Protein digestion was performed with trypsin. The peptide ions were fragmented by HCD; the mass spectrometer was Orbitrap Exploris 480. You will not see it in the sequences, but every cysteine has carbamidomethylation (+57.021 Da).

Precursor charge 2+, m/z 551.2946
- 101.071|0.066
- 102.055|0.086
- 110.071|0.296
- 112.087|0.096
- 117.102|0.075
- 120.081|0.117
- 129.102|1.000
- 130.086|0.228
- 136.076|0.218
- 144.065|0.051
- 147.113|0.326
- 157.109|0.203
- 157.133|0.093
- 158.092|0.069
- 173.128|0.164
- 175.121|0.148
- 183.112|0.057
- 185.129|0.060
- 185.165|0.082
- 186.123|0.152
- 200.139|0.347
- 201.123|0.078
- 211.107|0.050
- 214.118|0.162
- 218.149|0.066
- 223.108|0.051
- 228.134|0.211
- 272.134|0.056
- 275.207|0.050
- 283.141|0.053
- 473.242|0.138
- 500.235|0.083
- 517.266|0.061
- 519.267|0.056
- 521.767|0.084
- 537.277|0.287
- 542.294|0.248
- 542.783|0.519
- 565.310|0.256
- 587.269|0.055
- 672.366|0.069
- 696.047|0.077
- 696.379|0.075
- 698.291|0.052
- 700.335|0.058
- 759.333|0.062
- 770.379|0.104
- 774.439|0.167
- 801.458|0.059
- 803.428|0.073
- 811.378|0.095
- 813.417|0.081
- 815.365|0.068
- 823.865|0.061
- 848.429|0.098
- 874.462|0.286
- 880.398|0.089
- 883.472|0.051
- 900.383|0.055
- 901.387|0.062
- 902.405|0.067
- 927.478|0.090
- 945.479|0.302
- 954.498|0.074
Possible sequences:
#1 RPPADYIGGR 0.99
PTMs: none | Molecular formula: C48H76N16O14 | Theoretical neutral mass: 1100.5727 Da | Error: +1.8 ppm | Bonds covered: 6 of 9 | Observed mass: 1100.575 Da | Order not fixed by the main ion series: P3-D5
Peak labels: 112.087 [imm. R-NH3], 136.076 [imm. Y], 157.109 [y_1-H2O], 158.092 [y_1-NH3], 175.121 [y_1], 228.134 [internal IGG], 272.134 [y_3-NH3], 473.242 [y_9(2+)], 519.267 [b_5-H2O], 537.277 [b_5], 542.294 [precursor-H2O(2+)], 542.783 [precursor-NH3(2+)], 565.310 [y_5], 700.335 [b_6], 813.417 [b_7], 848.429 [y_8], 927.478 [b_9], 945.479 [y_9]